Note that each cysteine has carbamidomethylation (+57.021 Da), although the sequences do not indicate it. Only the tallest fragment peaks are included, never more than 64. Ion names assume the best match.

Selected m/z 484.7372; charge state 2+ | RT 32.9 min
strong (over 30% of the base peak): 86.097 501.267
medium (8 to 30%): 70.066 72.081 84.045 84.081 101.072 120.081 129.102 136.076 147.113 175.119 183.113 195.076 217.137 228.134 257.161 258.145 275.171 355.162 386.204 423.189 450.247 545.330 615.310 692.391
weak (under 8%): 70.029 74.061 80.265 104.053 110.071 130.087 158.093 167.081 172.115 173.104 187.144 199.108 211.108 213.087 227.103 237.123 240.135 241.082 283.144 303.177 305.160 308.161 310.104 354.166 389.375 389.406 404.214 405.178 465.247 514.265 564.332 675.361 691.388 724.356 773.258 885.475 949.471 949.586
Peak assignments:
| m/z | ion |
|---|---|
| 70.066 | imm. P |
| 84.045 | a1 |
| 84.081 | imm. K-NH3 |
| 86.097 | imm. L/I |
| 101.072 | imm. Q |
| 129.102 | y1-H2O |
| 130.087 | y1-NH3 |
| 147.113 | y1 |
| 199.108 | internal-PE-CO |
| 213.087 | a2 |
| 227.103 | internal-PE |
| 228.134 | internal-LN |
| 241.082 | b2 |
| 257.161 | y2-H2O |
| 258.145 | y2-NH3 |
| 275.171 | y2 |
| 308.161 | y5++ |
| 354.166 | b3 |
| 355.162 | internal-PEQ |
| 386.204 | y3-H2O |
| 404.214 | y3 |
| 501.267 | y4 |
| 615.310 | y5 |
Peptide call: [Gln->pyro-Glu]-QELNPEQK
Match probability: 0.99
Other possibilities: none close
Monoisotopic mass: 967.4611 Da; Error: -1.3 ppm; Bond coverage: 6 of 7; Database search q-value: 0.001; Protein match: Uncharacterized protein (TPHV1_510029, A0A0B7GZA2); Position in protein: 191-198

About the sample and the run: The sample: organism: Treponema phagedenis; material: cell pellet. The protease used was trypsin. Measurements were performed with Q Exactive as the instrument.